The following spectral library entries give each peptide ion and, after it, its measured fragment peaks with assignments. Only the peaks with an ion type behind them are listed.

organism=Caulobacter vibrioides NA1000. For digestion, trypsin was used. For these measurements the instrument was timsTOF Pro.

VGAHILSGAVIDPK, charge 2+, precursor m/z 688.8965
244.163 100 y2
337.197 17 a4
365.191 56 b4
450.280 50 a5
478.275 78 b5
575.334 33 y11 2+
591.357 43 b6
610.850 17 y12 2+
678.391 14 b7
679.885 15 precursor-H2O 2+
699.397 28 y7
786.431 66 y8
806.453 40 b9
899.514 73 y9
905.518 12 b10
906.522 13 b10 isotope
1012.607 34 y10
1018.595 17 b11
1133.627 63 b12
1149.669 42 y11
1277.708 53 y13
Conf.: 99%

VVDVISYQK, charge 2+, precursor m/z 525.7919
258.142 5 y2-NH3
314.173 19 b3
413.234 4 b4
438.235 7 y3
638.348 24 y5
737.415 15 y6
852.446 100 y7
951.522 13 y8
Conf.: 99%